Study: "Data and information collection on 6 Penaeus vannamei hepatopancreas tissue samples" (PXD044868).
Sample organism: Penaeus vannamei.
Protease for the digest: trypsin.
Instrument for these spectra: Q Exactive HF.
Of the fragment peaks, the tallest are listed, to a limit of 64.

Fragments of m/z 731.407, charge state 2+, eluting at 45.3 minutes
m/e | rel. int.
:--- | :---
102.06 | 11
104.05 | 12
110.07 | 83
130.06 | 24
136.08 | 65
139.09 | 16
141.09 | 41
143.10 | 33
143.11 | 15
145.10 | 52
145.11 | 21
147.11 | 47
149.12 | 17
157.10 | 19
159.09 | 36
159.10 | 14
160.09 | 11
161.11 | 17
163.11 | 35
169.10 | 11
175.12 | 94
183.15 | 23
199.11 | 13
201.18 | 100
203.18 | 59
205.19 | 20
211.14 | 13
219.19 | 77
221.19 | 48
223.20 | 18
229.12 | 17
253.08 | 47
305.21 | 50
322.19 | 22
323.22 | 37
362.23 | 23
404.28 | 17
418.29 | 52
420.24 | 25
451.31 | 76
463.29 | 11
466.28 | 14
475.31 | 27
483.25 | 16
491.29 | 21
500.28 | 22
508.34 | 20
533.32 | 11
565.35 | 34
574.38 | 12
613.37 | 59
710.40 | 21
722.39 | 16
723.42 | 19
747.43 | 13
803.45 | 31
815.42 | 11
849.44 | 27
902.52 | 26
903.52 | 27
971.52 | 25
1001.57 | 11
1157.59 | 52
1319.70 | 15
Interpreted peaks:
ion	m/z
Imm-W	159.09
y1	175.12
a1	463.29
y4-17	483.25
b1	491.29
y4	500.28
y5	613.37
precursor-18^2	722.39
y7	815.42
b5	849.44
y9	971.52
Rank 1: (+304.21)-WGVSDIPLDR (high, 98%)
Calculated monoisotopic mass: 1460.7930 Da
Explained intensity: 17%
Protein match: Cyclase (C7M84_002457, A0A3R7MDC5)
Residues: 88-97
Precursor neutral mass: 1460.799 Da
Residues whose order the peaks leave open: G2-V3, S4-D5, P7-D9